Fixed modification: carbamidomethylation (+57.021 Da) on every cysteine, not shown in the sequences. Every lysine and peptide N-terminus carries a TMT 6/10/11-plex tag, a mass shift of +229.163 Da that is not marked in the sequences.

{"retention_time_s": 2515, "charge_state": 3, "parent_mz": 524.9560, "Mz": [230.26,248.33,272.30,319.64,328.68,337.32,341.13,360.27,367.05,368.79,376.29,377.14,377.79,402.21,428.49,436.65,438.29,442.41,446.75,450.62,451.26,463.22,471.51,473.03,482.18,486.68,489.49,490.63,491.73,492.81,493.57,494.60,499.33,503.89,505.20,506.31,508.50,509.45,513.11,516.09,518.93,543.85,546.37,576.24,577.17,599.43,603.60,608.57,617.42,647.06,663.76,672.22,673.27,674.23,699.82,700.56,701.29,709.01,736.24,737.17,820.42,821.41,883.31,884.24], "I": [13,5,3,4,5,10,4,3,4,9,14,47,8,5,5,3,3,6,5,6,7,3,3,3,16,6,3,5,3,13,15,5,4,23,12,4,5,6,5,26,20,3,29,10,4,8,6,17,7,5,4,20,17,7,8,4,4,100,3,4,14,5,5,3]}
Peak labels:
* 337.32 = y4++
* 367.05 = b1
* 376.29 = y1
* 377.14 = b4++
* 450.62 = b5++
* 482.18 = b2
* 505.20 = y2
* 506.31 = y2 13C
* 518.93 = parent-H2O+++
* 546.37 = y7++
* 576.24 = y3
* 577.17 = y3 13C
* 599.43 = b8++
* 820.42 = y5
* 821.41 = y5 13C
Top candidate: HDRDFPAEK (99%)
Chemical formula: C64[13C]8H111N17[15N]2O20; Monoisotopic mass: 1571.8462 Da; Precursor error: -0.0 ppm; Intensity explained: 32%; Backbone bonds with an ion: 7 of 8; Species: Paratrimastix pyriformis; Measured neutral mass: 1571.846 Da; Residues the ladder does not order: R3-D4

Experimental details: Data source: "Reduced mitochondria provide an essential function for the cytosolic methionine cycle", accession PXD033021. Taxon: Paratrimastix pyriformis. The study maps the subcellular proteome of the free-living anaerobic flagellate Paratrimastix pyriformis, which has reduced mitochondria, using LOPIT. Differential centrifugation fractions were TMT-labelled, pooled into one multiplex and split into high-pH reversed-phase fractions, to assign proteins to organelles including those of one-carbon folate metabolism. The sample: material: cells; tmt channels: differential centrifugation subcellular fractions (LOPIT). Proteolytic enzyme: trypsin. The spectra come from Orbitrap Fusion, and fragmentation was by CID. Low-resolution MS/MS; allow 0.5 m/z on fragment masses.